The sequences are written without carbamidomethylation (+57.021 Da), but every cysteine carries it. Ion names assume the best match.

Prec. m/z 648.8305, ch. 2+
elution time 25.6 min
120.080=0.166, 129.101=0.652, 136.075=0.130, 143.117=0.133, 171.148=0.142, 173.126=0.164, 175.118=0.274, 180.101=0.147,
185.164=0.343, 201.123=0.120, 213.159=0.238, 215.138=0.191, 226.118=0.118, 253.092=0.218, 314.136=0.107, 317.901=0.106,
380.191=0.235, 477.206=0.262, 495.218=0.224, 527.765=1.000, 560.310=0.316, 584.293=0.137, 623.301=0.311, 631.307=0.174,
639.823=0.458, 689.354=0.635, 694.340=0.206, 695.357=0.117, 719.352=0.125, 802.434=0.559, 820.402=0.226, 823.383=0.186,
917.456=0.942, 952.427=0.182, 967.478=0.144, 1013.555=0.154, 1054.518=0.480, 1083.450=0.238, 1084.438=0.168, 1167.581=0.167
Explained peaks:
173.126  internal SL-28
175.118  y1
201.123  internal SL
215.138  a2
253.092  internal HD
380.191  b3
477.206  b4-18
495.218  b4
527.765  y9^2
560.310  y5
639.823  precursor-18^2
689.354  y6
802.434  y7
917.456  y8
1054.518  y9
Peptide call: ELHDIEASLNR
Probability: 99%
Precursor error: -0.4 ppm

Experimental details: Digestion enzyme: trypsin. Fragmentation by HCD; spectra measured on Orbitrap Exploris 480.